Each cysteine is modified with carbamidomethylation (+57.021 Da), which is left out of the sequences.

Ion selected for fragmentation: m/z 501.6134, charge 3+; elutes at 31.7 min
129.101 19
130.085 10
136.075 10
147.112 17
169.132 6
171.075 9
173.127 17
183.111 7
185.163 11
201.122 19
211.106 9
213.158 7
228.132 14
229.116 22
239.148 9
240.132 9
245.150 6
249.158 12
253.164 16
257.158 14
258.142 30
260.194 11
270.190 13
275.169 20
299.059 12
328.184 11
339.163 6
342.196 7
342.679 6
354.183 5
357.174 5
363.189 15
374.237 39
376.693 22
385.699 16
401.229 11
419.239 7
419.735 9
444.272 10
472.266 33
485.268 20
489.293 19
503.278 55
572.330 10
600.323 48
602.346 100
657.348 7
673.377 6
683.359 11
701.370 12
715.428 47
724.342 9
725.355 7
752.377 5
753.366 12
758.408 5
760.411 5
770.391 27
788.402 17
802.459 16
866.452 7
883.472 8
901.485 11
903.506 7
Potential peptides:
1. LRMAQTSLVEVQK: 0.99
Mods: none; Formula: C64H115N19O20S; Calculated monoisotopic mass: 1501.8286 Da; Error: -6.8 ppm; Intensity explained: 78%; Protein: Testis-expressed protein 13A (TEX13A, Q9BXU3); Residues: 129-141; Precursor neutral mass: 1501.818 Da
Fragment annotation: 602.346 y5; 503.278 y4; 600.323 b5; 715.428 y6; 374.237 y3; 472.266 b4; 258.142 y2-NH3; 770.391 b7-H2O; 229.116 VE internal; 275.169 y2; 485.268 y4-H2O; 129.101 y1-H2O; 201.122 SL internal; 788.402 b7; 147.112 y1; 173.127 SL-CO internal; 253.164 b2-NH3; 802.459 y7; 385.699 b7-H2O++; 257.158 y2-H2O; 228.132 VQ internal; 270.190 b2; 701.370 b6; 683.359 b6-H2O; 401.229 b3; 901.485 b8; 328.184 VEV internal; 185.163 LV-CO internal; 572.330 a5; 444.272 a4; 130.085 y1-NH3; 211.106 VE-H2O internal; 883.472 b8-H2O; 183.111 SL-H2O internal; 903.506 y8; 213.158 LV internal; 339.163 EVQ-H2O internal; 673.377 a6; 342.679 b6-NH3++; 760.411 a7; 357.174 EVQ internal

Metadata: The specimen is from Homo sapiens. Protease for the digest: trypsin. Fragmented using HCD.